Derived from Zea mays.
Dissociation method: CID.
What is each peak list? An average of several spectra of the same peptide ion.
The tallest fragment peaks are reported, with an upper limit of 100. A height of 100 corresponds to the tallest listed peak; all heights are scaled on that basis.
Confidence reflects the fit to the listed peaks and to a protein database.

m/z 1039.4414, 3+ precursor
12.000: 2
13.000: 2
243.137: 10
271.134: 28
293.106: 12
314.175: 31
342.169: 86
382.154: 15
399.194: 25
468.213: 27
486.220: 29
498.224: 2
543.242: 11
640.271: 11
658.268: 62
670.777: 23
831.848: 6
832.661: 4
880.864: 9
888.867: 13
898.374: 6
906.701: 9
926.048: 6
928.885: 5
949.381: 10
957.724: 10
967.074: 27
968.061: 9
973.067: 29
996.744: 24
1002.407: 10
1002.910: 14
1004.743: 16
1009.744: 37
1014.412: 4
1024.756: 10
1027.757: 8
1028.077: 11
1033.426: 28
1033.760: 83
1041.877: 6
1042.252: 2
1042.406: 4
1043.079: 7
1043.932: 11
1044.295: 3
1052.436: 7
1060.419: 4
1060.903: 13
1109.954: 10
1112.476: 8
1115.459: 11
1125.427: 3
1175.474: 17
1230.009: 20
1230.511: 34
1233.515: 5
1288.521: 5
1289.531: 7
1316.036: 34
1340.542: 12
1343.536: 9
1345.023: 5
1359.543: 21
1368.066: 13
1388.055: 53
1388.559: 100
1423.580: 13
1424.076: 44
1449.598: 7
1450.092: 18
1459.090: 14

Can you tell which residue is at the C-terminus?
Alanine, A.

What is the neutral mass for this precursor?
Take the m/z, subtract 1.00728, multiply what remains by 3, and you get 3115.302 Da.

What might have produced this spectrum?
GAAAAGSGDPLEDFC[Carbamidomethyl]KDNPETDEC[Carbamidomethyl]KVYEA
P(correct): 0.99
Next best: none

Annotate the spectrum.
y24++ M+1 = 1388.559, b5 = 342.169, precursor-NH3+++ = 1033.760, b9 = 658.268, y24++ = 1388.055, y20++ M+1 = 1230.511, y22++ = 1316.036, a5 = 314.175, y26+++ = 973.067, b7 = 486.220, precursor-H2O+++ = 1033.426, b4 = 271.134, b7-H2O = 468.213, b6 = 399.194, y27+++ = 996.744, y11++ = 670.777, y23++ = 1359.543, y20++ = 1230.009, y26-H2O++ = 1450.092, y3 = 382.154, y26++ = 1459.090, y16++ = 1002.910, b18++ = 888.867, y25++ = 1423.580, b26++ = 1368.066, y11 = 1340.542, int(YE) = 293.106, b9-H2O = 640.271, b21-NH3++ = 1043.932, b8 = 543.242, b22++ = 1109.954, a4 = 243.137, b13 = 1112.476, b21++ = 1052.436, b27++ = 1449.598, y7 = 898.374, b17++ = 831.848, b19-NH3++ = 928.885, y17++ = 1060.419